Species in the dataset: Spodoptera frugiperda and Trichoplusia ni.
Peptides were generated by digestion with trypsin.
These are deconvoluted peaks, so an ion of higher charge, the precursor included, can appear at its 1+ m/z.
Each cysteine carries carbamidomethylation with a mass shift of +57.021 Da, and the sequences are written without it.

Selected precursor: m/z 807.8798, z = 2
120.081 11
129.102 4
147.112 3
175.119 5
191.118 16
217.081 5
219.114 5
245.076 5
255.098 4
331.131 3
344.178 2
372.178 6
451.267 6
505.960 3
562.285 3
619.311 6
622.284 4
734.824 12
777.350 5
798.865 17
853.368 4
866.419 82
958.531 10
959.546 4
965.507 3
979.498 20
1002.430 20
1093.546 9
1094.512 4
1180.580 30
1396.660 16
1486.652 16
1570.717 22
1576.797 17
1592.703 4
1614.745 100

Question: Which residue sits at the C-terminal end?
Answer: That is arginine (R).

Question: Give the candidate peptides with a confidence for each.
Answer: AFSESNIGGWDYLR
Chance of being right: 99%

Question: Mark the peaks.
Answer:
  866.42 y7
  1180.58 y10
  979.50 y8
  1396.66 y12
  191.12 a2
  120.08 F immonium
  1093.55 y9
  451.27 y3
  175.12 y1
  219.11 b2
  217.08 int SE

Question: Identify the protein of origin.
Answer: Kinase D-interacting substrate of 220 kDa B isoform X1 (LOC113506311, A0A7E5WVV6, Trichoplusia ni), residues 996 to 1009.

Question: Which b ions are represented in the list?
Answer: b2.

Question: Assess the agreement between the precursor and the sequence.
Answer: Theory gives m/z 807.8810; the error is then -1.5 ppm.

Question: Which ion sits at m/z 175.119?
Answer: Ion: y1. m/z: 175.119. Corresponds to the last residue (R), charge 1+.